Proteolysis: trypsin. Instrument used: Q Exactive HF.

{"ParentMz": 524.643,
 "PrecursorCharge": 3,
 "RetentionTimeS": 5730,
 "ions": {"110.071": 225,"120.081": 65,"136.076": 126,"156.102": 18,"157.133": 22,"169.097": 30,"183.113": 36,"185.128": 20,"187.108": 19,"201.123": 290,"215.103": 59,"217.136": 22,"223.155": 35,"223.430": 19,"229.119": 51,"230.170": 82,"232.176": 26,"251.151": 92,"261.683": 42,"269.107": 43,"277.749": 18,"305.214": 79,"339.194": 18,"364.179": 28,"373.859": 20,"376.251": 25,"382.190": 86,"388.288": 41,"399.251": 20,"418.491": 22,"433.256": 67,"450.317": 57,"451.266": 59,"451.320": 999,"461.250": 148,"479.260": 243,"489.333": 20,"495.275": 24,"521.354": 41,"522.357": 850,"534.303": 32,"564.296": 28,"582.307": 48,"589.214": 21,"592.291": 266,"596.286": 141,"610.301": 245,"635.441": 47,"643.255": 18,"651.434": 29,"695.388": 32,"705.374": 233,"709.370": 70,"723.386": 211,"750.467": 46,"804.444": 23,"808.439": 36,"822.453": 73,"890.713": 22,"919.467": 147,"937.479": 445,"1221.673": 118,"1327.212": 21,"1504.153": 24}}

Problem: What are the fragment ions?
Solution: 451.320 = y1+ +K[TMTpro], 522.357 = y2+ +A, 261.683 = y2++, 635.441 = y3+ +L, 750.467 = y4+ +D, 229.119 = b2+ +EV, 479.260 = b4+ +LH, 610.301 = b5+ +M, 723.386 = b6+ +L, 822.453 = b7+ +V, 937.479 = b8+ +D, 461.250 = b4-H2O+, 592.291 = b5-H2O+, 705.374 = b6-H2O+, 804.444 = b7-H2O+, 919.467 = b8-H2O+, 201.123 = a2+, 451.266 = a4+, 582.307 = a5+, 695.388 = a6+, 157.133 = LA-CO internal, 185.128 = LA internal, 187.108 = VD-CO internal, 215.103 = VD internal, 223.155 = LH-CO internal, 251.151 = LH internal, 269.107 = HM internal, 382.190 = LHM internal, 495.275 = LHML internal, 110.071 = H immonium, 305.214 = cleaved tag

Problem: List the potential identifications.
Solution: EVLHMLVDLAK[TMTpro]
Assignment confidence: 99%

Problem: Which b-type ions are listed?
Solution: b2, b4, b5, b6, b7 and b8.

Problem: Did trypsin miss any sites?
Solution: There are none.